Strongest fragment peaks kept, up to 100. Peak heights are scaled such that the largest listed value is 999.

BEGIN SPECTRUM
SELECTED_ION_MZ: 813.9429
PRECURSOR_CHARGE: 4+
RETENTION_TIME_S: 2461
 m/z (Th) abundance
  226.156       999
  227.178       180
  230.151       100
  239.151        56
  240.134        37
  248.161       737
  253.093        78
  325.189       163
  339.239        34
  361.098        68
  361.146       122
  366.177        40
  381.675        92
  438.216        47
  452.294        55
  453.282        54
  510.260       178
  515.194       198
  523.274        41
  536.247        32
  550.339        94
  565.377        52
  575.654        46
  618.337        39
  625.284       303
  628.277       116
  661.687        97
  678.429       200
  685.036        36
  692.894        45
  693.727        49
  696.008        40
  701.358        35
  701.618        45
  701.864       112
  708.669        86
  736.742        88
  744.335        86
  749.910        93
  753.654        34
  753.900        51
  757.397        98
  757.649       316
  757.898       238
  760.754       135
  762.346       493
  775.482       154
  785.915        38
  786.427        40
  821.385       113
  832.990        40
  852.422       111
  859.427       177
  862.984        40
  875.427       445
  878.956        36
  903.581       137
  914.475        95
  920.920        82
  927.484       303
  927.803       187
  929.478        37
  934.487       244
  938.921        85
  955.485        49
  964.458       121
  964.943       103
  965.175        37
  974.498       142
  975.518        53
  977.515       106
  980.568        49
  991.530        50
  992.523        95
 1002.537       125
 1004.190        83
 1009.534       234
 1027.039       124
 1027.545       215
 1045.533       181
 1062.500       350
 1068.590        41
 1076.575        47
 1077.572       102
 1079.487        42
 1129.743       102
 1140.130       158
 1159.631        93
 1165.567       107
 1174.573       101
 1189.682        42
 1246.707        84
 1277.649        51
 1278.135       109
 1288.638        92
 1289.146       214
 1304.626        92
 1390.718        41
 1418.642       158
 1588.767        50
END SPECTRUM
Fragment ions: 248.161 y2 +TK, 510.260 y4 +FD, 625.284 y5 +D, 762.346 y6 +H, 381.675 y6²⁺, 875.427 y7 +L, 438.216 y7²⁺, 974.498 y8 +V, 1045.533 y9 +A, 523.274 y9²⁺, 1174.573 y10 +E, 1418.642 y12 +DE, 1588.767 y14 +GI, 920.920 y16²⁺ +HD, 1062.500 y19²⁺ +PVS, 708.669 y19³⁺, 1288.638 y23²⁺, 859.427 y23³⁺, 934.487 y25³⁺ +PK, 1009.534 y27³⁺ +PK, 757.397 y27⁴⁺, 227.178 b2 +IL, 339.239 b6²⁺, 1129.743 b10, 565.377 b10²⁺, 775.482 b14²⁺, 832.990 b15²⁺ +D, 693.727 b19³⁺, 736.742 b20³⁺ +E, 1140.130 b21²⁺ +A, 1002.537 b27³⁺, 230.151 y2-H2O, 744.335 y6-H2O, 226.156 internal-PK, 253.093 internal-HD, 325.189 internal-PVQ, 366.177 internal-LHD, 453.282 internal-KPVQ, 515.194 internal-HDFD, 536.247 internal-PVSHD, 550.339 internal-PKPVQ, 678.429 internal-PKPVQK, 757.649 y27⁴⁺+i, 757.898 y27⁴⁺+2i, 1289.146 y23²⁺+i
Call: ILPKPKPVQKPVSHDGIDEEAVLHDFDTK
Chance of being right: 99%
PTMs: none | Molecular formula: C147H234N38O45 | Precursor mass error: +7.2 ppm | Matched intensity: 65% | Protein match: Heat shock protein (ddj1, Q54VQ1) | Position in protein: 353-381 | Organism: Dictyostelium discoideum

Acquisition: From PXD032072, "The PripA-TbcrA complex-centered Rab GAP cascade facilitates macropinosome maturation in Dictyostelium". Organism: Dictyostelium discoideum. Proteolysis was carried out with trypsin. Measured on Q Exactive (HCD).